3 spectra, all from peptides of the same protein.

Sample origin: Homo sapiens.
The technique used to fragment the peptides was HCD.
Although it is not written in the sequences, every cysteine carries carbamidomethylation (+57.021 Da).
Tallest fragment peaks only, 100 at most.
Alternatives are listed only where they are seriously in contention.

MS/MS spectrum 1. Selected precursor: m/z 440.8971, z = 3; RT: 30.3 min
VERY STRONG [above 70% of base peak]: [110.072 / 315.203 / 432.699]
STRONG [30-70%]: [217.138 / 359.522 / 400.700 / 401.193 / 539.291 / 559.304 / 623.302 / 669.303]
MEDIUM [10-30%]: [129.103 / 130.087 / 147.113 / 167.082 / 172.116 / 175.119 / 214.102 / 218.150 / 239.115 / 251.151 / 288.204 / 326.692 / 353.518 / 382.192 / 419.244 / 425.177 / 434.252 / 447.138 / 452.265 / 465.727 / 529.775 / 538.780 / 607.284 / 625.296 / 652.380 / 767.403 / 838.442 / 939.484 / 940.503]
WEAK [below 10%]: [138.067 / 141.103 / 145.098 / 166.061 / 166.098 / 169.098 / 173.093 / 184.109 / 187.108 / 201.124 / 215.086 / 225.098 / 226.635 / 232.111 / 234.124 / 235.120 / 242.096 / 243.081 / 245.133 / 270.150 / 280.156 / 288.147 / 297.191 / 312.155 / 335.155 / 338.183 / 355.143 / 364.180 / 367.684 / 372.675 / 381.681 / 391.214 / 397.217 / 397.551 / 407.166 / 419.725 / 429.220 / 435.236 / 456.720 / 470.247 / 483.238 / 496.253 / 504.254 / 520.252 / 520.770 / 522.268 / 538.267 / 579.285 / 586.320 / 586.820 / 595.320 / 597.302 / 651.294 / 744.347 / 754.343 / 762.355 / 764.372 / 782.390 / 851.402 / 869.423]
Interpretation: MLHTADISHPAK
Estimated probability: 0.99
Close rivals: none close
Fragment annotation:
imm H: 110.072
y1-H2O: 129.103
y1-NH3: 130.087
internal-PA-CO: 141.103
internal-TA-CO: 145.098
y1: 147.113
internal-PA: 169.098
internal-TA: 173.093
y2-NH3: 201.124
a2: 217.138
y2: 218.150
internal-SH: 225.098
y4++: 226.635
internal-HP: 235.120
internal-HT: 239.115
b2: 245.133
internal-LH: 251.151
y5++: 270.150
y3-H2O: 297.191
y3: 315.203
y6++: 326.692
b6++: 335.155
internal-ISH: 338.183
y10+++: 359.522
b3-H2O: 364.180
b3: 382.192
y11+++: 397.217
y11+++ M+1: 397.551
y8++: 419.725
internal-HTAD: 425.177
y4-H2O: 434.252
y4-NH3: 435.236
y4: 452.265
y9++: 470.247
b4: 483.238
y5-NH3: 522.268
y10-H2O++: 529.775
y10++: 538.780
y5: 539.291
y11-H2O++: 586.320
y11-H2O++ M+1: 586.820
y11++: 595.320
b6-H2O: 651.294
y6: 652.380
b6: 669.303
b7-H2O: 764.372
y7: 767.403
b7: 782.390
y8: 838.442
b8-H2O: 851.402
b8: 869.423
y9: 939.484

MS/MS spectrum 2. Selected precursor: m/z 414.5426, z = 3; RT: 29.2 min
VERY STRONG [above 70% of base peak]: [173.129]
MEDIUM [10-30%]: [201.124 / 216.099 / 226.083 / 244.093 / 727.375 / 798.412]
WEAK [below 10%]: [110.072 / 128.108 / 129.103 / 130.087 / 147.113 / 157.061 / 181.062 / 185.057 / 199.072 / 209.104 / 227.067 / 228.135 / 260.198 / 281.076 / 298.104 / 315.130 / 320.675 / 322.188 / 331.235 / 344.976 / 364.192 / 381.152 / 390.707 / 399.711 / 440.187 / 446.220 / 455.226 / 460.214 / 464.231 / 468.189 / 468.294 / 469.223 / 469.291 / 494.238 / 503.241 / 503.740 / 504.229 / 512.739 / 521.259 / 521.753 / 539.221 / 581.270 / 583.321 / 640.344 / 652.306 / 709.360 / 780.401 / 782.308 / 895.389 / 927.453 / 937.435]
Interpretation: SLNEASGDHALK
Estimated probability: 0.99
Close rivals: none close
Fragment annotation:
imm H: 110.072
y1-H2O: 129.103
y1-NH3: 130.087
y1: 147.113
a2: 173.129
b2: 201.124
internal-HA: 209.104
internal-ASG: 216.099
internal-NE-H2O: 226.083
internal-LN: 228.135
internal-NE: 244.093
y2: 260.198
internal-NEA: 315.130
y6++: 320.675
internal-HAL: 322.188
y3: 331.235
y7++: 364.192
internal-GDHA: 381.152
y8-H2O++: 390.707
y8++: 399.711
y9-H2O++: 455.226
y9++: 464.231
y4: 468.294
y10-NH3++: 512.739
y10++: 521.259
y5: 583.321
y6: 640.344
y7-H2O: 709.360
y7: 727.375
y8-H2O: 780.401
y8: 798.412
y9: 927.453

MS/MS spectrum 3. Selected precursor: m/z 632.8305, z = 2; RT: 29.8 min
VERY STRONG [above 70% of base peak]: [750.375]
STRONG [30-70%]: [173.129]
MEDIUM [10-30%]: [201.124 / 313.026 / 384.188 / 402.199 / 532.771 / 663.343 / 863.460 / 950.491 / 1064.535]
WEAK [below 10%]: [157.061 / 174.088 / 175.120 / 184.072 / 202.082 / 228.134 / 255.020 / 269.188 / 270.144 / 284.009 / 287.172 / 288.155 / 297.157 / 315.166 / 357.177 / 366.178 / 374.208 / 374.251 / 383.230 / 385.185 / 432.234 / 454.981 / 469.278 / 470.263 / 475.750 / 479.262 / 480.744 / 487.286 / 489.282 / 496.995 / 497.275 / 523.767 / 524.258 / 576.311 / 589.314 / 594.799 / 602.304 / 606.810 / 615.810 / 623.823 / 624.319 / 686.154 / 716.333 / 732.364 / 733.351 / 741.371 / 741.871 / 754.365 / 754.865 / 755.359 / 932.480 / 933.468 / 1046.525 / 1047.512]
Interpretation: SLNSISSSDAKR
Estimated probability: 0.99
Close rivals: none close
Fragment annotation:
a2: 173.129
internal-NS-CO: 174.088
y1: 175.120
internal-NS-H2O: 184.072
b2: 201.124
internal-NS: 202.082
internal-LN: 228.134
internal-SIS-H2O: 270.144
a3: 287.172
internal-SIS: 288.155
b3-H2O: 297.157
b3: 315.166
y3: 374.251
b4-H2O: 384.188
b4: 402.199
y8++: 432.234
y9++: 475.750
y4: 489.282
b5-H2O: 497.275
y10-H2O++: 523.767
y10-NH3++: 524.258
y10++: 532.771
y5: 576.311
y11++: 589.314
parent-H2O++: 623.823
parent-NH3++: 624.319
y6: 663.343
y7-H2O: 732.364
y7-NH3: 733.351
y7: 750.375
y8: 863.460
y9-H2O: 932.480
y9-NH3: 933.468
y9: 950.491
y10-H2O: 1046.525
y10-NH3: 1047.512
y10: 1064.535

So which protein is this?
Dual specificity calcium/calmodulin-dependent 3',5'-cyclic nucleotide phosphodiesterase 1C (PDE1C, Q14123).

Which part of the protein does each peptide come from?
SLNEASGDHALK (175-186), MLHTADISHPAK (371-382), SLNSISSSDAKR (469-480).

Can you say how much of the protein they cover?
36/709 residues (5%).